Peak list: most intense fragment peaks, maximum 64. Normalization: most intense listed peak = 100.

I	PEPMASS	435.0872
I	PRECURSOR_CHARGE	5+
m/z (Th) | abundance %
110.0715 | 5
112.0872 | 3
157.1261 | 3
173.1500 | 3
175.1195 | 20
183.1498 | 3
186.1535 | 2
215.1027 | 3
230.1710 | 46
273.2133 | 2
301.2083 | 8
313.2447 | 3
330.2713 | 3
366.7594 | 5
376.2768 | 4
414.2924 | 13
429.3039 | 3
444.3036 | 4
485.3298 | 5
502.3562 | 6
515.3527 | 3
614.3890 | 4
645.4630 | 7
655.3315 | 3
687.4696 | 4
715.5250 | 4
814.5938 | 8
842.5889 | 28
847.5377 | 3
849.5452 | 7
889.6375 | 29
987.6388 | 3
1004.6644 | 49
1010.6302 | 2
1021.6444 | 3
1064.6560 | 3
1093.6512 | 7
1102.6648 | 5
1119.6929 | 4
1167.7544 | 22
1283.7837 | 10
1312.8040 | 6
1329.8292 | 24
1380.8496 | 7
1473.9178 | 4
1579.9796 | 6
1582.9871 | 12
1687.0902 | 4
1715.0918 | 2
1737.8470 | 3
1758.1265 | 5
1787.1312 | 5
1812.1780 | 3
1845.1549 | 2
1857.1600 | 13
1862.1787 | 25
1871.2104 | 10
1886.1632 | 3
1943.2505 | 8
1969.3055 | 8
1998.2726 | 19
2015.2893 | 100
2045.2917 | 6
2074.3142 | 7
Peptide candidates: {"(tmt)-ALAK(tmt)PLDDK(tmt)K(tmt)R": "99%"}
Modified residues: a TMT 6/10/11-plex tag on the N-terminus, a TMT 6/10/11-plex tag on K4, a TMT 6/10/11-plex tag on K9 and a TMT 6/10/11-plex tag on K10
Chemical formula: C87[13C]16H179N21[15N]4O24
Monoisotopic mass: 2170.3973 Da
Precursor error: +1.1 ppm
Intensity explained: 47%
Source protein: MMS19 nucleotide excision repair protein homolog (MMS19, Q96T76)
Protein's organism: Homo sapiens
Residues the ladder does not order: P5-L6
Fragment annotation: y1 (175.1195); y3 (889.6375); y4 (1004.6644); y5 (1119.6929); y7 (1329.8292); y8 (1687.0902); y9 (1758.1265); y10 (1871.2104); b1 (301.2083); b2 (414.2924); b3 (485.3298); b4 (842.5889); b7 (1167.7544); y2-NH3 (515.3527); y4-NH3 (987.6388); y5-NH3 (1102.6648); y7-NH3 (1312.8040); a1 (273.2133); a4 (814.5938); immonium R-NH3 (112.0872); intact tag (230.1710)

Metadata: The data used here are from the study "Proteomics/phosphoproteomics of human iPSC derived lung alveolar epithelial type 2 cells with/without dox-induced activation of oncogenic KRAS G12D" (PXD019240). Organism(s): Homo sapiens. The digestion used trypsin. Instrument used: Q Exactive HF-X. Fragment m/z values are singly charged equivalents where a charge could be assigned, and as recorded otherwise.